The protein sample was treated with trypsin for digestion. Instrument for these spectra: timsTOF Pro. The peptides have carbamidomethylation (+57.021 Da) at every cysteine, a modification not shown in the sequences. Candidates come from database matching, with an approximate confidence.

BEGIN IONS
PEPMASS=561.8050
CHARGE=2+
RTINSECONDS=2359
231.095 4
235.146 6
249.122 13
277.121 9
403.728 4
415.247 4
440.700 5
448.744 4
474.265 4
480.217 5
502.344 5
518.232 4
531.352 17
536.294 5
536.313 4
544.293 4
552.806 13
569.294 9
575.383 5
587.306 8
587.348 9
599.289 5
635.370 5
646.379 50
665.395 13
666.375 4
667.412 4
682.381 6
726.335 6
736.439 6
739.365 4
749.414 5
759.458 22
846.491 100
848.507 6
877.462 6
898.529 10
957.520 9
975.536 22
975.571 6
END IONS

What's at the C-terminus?
Lysine, K.

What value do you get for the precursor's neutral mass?
It is 1121.595 Da, since (m/z − 1.00728) × 2 gives that value.

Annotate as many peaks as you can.
531.352 (y5); 646.379 (y6); 759.458 (y7); 846.491 (y8); 975.536 (y9); 277.121 (b2); 957.520 (y9-H2O); 249.122 (a2); 552.806 (precursor-H2O(2+))

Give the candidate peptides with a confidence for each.
FESLDGLTLK, 99%

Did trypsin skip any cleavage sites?
The peptide contains none.

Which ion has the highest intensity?
Peak m/z 846.491 -> y8: the last 8 residues (SLDGLTLK), charge 1+.

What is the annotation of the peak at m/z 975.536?
At m/z 975.536 the ion is y9, which denotes the last 9 residues (ESLDGLTLK), charge 1+.